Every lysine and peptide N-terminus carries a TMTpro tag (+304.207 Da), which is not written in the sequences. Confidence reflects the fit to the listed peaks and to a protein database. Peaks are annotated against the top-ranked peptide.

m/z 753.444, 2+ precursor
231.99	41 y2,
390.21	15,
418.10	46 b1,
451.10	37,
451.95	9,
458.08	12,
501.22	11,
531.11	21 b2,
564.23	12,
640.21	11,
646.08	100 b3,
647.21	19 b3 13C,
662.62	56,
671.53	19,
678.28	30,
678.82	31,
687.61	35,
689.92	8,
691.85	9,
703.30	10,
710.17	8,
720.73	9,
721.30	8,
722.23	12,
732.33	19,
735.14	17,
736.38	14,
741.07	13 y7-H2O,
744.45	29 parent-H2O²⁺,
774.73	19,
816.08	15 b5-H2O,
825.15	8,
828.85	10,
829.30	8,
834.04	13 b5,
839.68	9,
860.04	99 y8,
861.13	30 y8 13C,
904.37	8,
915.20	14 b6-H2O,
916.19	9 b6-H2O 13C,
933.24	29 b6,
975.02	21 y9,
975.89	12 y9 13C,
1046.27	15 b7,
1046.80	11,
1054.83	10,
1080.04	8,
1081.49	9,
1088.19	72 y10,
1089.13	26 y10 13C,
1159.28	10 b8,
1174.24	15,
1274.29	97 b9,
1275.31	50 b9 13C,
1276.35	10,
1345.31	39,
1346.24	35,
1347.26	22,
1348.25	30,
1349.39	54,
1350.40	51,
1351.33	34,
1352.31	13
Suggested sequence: ILDTSVIIDGR (99%)
Modifications: only the fixed ones
Monoisotopic mass: 1504.8785 Da
Bond coverage: 8 of 10
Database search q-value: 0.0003
Measured neutral mass: 1504.873 Da
Residues whose order the peaks leave open: T4-S5, G10-R11

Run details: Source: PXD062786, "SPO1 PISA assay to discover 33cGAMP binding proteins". Biological source: Bacillus phage SPO1. Experimental condition: material: phage-infected cell lysate; extract: soluble protein after heat treatment (PISA); multiplexed conditions: buffer control, 3′3′-cGAMP 200 µM, 3′3′-cGG 200 µM; heat gradient 48–58 °C. The proteins had been digested by trypsin. Spectra from Orbitrap Eclipse, fragmentation method CID. Fragments were measured at unit resolution, so match them within 0.5 m/z.